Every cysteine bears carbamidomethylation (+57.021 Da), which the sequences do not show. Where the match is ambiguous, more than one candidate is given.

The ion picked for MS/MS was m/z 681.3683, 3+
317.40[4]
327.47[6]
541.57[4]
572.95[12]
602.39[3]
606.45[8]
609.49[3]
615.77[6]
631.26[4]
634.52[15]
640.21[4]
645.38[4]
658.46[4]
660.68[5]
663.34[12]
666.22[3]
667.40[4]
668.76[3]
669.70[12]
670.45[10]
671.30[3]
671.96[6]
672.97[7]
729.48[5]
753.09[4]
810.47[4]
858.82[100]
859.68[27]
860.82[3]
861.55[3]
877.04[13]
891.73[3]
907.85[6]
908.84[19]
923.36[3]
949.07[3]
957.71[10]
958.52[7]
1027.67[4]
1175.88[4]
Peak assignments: none
Suggested sequence: unassigned
Precursor neutral mass: 2041.083 Da

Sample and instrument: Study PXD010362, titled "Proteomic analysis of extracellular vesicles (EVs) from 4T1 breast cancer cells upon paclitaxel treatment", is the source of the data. In terms of species, the sample is from Mus musculus. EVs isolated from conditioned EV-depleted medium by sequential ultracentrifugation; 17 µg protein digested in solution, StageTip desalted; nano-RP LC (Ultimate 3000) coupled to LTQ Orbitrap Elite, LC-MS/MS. Conditions of this sample: strain: 4T1; material: extracellular vesicles; treatment: vehicle (cremophor); time: 72 h; medium: EV-depleted medium with 5% FBS. Mass spectrometer used: LTQ Orbitrap Elite. Fragment masses are of low resolution, good to about 0.5 m/z.